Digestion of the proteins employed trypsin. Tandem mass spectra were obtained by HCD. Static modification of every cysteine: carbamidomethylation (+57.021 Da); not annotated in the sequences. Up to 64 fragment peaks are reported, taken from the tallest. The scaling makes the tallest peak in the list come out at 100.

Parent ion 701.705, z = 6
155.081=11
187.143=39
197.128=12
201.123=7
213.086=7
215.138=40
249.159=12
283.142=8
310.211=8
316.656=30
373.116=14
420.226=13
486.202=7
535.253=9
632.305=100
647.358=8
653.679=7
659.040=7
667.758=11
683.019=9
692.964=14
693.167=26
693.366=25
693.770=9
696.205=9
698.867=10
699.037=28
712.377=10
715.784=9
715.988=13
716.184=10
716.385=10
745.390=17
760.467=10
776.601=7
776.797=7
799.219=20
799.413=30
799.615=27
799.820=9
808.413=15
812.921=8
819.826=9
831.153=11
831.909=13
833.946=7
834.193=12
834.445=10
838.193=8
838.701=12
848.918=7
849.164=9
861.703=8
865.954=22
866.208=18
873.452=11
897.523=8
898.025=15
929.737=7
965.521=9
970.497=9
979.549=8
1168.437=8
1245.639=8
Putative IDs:
  LTLYDIAHTPGVAADLSHIETKAAVKGYLGPEQLPDCLK | about even
Ions assigned: 420.226 -> y3, 535.253 -> y4, 632.305 -> y5, 316.656 -> y5²⁺, 745.390 -> y6, 873.452 -> y7, 215.138 -> b2, 712.377 -> b14²⁺, 197.128 -> b2-H2O, 310.211 -> b3-H2O, 187.143 -> a2, 698.867 -> precursor-NH3⁶⁺, 373.116 -> internal-PDC, 486.202 -> internal-LPDC, 699.037 -> precursor-NH3⁶⁺ 13C